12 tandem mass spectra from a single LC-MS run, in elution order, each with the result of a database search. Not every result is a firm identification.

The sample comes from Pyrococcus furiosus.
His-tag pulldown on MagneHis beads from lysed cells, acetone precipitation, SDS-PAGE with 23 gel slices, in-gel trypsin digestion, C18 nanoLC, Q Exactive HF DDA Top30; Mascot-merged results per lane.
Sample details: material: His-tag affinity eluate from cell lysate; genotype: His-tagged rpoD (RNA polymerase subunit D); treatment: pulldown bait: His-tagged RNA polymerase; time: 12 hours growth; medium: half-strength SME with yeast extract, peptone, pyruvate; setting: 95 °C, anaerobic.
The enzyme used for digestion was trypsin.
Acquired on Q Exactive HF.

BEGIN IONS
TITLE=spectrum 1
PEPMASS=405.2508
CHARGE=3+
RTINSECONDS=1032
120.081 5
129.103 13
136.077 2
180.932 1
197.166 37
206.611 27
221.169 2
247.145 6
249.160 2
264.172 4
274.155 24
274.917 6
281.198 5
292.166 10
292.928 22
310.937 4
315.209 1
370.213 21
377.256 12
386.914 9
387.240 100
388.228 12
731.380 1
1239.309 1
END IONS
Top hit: no confident match

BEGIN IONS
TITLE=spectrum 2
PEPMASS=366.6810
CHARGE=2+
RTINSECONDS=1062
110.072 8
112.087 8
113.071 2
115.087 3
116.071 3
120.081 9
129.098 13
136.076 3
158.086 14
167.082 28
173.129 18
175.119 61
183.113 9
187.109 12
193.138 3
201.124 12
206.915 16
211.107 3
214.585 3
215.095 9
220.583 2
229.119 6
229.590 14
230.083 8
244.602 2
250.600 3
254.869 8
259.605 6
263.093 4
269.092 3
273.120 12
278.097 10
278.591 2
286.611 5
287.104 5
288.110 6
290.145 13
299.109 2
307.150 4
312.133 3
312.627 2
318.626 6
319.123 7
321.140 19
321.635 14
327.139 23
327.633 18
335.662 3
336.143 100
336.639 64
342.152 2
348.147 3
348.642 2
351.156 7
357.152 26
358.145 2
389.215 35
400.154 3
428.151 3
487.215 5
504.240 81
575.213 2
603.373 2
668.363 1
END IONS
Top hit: unidentified

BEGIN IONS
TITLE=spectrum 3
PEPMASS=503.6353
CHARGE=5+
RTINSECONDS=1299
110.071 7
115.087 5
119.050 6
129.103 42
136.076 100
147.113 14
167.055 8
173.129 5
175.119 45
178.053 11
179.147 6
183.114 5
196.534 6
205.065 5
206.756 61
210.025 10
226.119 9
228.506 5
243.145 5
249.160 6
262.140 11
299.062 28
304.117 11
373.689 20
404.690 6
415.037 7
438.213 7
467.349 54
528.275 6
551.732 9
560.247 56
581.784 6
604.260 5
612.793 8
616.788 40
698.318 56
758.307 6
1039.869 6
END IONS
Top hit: KNPSTPM[Oxidation]M[Oxidation]TVYLDEEHRYDR, probability 0.90
Elemental formula: C106H164N30O37S2
Backbone bonds with an ion: 8 of 19
Protein match: DNA-directed RNA polymerase subunit Rpo1C (rpo1C, Q8U0M5)
Protein positions: 111-130
Annotation:
110.071	imm H
136.076	imm Y
175.119	y1
226.119	b2-17
243.145	b2
373.689	y5(2+)
438.213	y6(2+)
528.275	b5
551.732	y8-17(2+)
560.247	y8(2+)
616.788	y9(2+)
698.318	y10(2+)

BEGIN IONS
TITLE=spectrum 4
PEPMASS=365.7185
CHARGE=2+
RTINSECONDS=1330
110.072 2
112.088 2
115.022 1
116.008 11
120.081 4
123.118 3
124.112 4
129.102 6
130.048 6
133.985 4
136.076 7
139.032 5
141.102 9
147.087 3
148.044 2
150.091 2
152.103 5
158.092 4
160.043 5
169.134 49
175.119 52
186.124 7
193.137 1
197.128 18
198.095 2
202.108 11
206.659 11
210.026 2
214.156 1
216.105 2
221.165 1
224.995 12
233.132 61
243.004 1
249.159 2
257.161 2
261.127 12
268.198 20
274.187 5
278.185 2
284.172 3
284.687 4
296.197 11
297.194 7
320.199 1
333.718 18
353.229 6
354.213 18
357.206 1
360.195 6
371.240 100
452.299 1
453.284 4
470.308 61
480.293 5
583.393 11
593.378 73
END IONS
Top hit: no peptide assigned

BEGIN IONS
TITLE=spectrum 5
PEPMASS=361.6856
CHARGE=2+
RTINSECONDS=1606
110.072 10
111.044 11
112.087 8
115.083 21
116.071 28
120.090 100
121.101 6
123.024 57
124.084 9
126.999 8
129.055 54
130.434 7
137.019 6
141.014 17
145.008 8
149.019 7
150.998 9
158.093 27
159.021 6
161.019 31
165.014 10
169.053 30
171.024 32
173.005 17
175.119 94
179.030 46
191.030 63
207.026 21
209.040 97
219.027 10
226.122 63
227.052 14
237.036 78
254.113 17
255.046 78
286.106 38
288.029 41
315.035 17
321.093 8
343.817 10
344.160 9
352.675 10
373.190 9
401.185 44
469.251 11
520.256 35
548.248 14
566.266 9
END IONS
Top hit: no peptide assigned

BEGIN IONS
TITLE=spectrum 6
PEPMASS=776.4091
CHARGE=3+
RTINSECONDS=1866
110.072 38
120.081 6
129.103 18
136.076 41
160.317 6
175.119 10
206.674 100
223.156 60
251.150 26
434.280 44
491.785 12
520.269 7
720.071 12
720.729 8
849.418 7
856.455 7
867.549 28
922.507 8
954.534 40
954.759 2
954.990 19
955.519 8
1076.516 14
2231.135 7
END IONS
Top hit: unassigned

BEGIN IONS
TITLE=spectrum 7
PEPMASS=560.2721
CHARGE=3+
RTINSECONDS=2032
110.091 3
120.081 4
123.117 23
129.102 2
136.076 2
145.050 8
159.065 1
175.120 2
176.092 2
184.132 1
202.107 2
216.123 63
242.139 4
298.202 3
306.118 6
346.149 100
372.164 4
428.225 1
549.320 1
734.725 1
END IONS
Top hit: none found

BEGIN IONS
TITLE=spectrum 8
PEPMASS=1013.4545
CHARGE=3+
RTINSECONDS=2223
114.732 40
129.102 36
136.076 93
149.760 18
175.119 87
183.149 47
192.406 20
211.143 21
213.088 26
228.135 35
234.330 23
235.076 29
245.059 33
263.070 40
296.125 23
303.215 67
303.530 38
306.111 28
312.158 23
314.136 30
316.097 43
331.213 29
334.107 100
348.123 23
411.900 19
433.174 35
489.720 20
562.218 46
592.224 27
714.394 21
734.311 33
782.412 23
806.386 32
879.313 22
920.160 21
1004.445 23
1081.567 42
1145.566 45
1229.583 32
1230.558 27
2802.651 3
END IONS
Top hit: unknown

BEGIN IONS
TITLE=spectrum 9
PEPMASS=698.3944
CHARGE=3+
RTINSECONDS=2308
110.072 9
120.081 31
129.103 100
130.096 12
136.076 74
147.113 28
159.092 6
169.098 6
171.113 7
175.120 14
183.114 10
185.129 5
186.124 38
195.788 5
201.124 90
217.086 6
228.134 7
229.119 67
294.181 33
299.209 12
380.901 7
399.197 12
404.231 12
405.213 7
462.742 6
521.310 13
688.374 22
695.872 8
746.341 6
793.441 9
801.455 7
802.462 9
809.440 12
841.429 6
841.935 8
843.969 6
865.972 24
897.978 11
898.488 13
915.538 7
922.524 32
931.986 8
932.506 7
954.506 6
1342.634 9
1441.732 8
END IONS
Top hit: not identified

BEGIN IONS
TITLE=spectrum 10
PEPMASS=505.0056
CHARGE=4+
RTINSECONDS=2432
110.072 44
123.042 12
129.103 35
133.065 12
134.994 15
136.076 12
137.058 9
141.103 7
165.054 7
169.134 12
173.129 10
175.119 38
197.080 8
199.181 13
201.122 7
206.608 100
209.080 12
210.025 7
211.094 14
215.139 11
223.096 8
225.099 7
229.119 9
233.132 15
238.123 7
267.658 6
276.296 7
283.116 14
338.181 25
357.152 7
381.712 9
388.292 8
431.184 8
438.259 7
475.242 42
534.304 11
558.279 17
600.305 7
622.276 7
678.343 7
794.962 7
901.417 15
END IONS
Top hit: M[Oxidation]LLSHVELIDDIM[Oxidation]HYR, probability 0.90
Elemental formula: C88H141N23O27S2
Backbone bonds with an ion: 4 of 15
Protein match: DNA-directed RNA polymerase subunit Rpo10 (rpo10, P60292)
Protein positions: 48-63
Annotation:
110.072	imm H
136.076	imm Y
175.119	y1
233.132	a2
238.123	y3(2+)
338.181	y2
475.242	y3
534.304	b5-64
558.279	y4-64
622.276	y4
901.417	y7-64

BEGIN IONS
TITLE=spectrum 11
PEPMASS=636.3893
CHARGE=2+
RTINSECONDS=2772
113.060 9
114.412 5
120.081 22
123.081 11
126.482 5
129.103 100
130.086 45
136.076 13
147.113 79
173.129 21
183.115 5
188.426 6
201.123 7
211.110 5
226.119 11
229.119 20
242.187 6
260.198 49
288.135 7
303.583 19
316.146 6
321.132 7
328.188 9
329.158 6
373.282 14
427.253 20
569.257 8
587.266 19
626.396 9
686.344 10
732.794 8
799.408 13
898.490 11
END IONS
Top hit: no peptide assigned

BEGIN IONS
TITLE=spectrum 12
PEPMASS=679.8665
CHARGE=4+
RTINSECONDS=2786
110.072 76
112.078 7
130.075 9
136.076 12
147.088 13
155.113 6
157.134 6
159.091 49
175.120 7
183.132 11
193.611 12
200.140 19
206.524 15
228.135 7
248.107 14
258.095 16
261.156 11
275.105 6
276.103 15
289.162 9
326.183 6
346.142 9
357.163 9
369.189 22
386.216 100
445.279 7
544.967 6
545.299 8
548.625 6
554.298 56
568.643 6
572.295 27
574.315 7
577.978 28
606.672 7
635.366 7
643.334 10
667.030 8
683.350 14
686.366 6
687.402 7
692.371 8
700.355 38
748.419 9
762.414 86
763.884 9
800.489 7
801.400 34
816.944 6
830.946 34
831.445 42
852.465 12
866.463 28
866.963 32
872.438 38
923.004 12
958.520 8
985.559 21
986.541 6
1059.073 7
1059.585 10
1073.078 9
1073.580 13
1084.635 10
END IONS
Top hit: NSIRPDVLTERIEHALATGAWPGGR, probability 0.99
Elemental formula: C118H190N38O36
Backbone bonds with an ion: 12 of 24
Protein match: DNA-directed RNA polymerase subunit beta (PF1564, Q8U0M3)
Protein positions: 393-417
Annotation:
110.072	imm H
159.091	imm W
175.120	y1
193.611	y4(2+)
289.162	y3
369.189	y4-17
386.216	y4
554.298	b14(3+)
572.295	y5
577.978	b15(3+)
643.334	y6
683.350	b6
700.355	y7
762.414	b13(2+)
801.400	y8
830.946	b14(2+)
831.445	b14(2+) iso1
866.463	b15(2+)
866.963	b15(2+) iso1
872.438	y9
923.004	b16(2+)
958.520	b17(2+)
1073.078	b20(2+)
1073.580	b20(2+) iso1